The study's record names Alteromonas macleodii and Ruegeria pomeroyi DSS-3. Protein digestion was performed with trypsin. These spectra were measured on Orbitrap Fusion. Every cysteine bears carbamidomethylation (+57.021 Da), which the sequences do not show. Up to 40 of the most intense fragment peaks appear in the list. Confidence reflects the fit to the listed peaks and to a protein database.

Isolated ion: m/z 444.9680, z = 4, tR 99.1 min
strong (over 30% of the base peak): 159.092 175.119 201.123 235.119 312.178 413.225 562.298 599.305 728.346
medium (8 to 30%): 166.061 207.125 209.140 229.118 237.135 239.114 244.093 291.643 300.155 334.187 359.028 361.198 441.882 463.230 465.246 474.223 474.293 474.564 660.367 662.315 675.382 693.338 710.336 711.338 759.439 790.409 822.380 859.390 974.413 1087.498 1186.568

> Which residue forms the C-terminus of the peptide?
Residue: arginine (R).

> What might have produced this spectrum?
1. GADLPHVLDMEWTHR	0.99

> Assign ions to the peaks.
159.092  immonium W
175.119  y1
201.123  int. DL-CO
207.125  int. PH-CO
209.140  int. HV-CO
229.118  int. DL
235.119  int. PH
237.135  int. HV
239.114  int. TH
244.093  b3
291.643  y4-NH3^2
300.155  y4^2
312.178  y2
334.187  int. PHV
413.225  y3
441.882  y10^3
463.230  int. DLPH
465.246  int. HVLD
562.298  int. PHVLD
599.305  y4
662.315  y10^2
693.338  int. PHVLDM
710.336  y5-H2O
728.346  y5
859.390  y6
974.413  y7
1087.498  y8
1186.568  y9

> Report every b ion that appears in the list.
b3.